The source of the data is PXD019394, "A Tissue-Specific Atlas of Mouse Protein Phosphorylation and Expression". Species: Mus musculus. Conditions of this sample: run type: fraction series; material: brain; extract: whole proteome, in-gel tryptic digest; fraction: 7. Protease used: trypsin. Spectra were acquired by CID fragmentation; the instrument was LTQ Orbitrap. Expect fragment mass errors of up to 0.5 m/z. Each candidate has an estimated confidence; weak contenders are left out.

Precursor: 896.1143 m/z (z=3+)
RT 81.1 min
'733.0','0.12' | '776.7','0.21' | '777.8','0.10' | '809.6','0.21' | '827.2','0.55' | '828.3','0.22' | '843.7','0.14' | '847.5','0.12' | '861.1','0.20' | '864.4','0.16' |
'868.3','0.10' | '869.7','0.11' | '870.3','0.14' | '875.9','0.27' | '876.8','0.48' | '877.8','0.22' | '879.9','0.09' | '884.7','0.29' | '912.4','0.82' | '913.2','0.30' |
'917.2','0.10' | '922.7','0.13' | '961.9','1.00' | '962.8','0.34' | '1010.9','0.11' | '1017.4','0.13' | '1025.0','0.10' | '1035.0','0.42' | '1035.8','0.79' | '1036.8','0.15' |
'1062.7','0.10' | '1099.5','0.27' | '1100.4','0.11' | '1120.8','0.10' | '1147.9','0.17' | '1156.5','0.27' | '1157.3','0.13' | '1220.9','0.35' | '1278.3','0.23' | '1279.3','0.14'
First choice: MDENQFVAVTSTNAAK(cam)IFNLYPR
Est. probability: 65%
Runners-up: another sequence or form, probability 35%
Peak identities:
'733.0','0.12' <y12^2> | '776.7','0.21' <y13^2> | '777.8','0.10' <?> | '809.6','0.21' <?> | '827.2','0.55' <y14^2> | '828.3','0.22' <?> | '843.7','0.14' <?> | '847.5','0.12' <?> | '861.1','0.20' <?> | '864.4','0.16' <b7> |
'868.3','0.10' <?> | '869.7','0.11' <?> | '870.3','0.14' <?> | '875.9','0.27' <?> | '876.8','0.48' <y15^2> | '877.8','0.22' <?> | '879.9','0.09' <?> | '884.7','0.29' <?> | '912.4','0.82' <y16^2> | '913.2','0.30' <?> |
'917.2','0.10' <?> | '922.7','0.13' <?> | '961.9','1.00' <y17^2> | '962.8','0.34' <?> | '1010.9','0.11' <?> | '1017.4','0.13' <b9-17> | '1025.0','0.10' <?> | '1035.0','0.42' <y18^2> | '1035.8','0.79' <?> | '1036.8','0.15' <?> |
'1062.7','0.10' <?> | '1099.5','0.27' <y19^2> | '1100.4','0.11' <?> | '1120.8','0.10' <?> | '1147.9','0.17' <?> | '1156.5','0.27' <y20^2> | '1157.3','0.13' <?> | '1220.9','0.35' <y21^2> | '1278.3','0.23' <y22^2> | '1279.3','0.14' <?>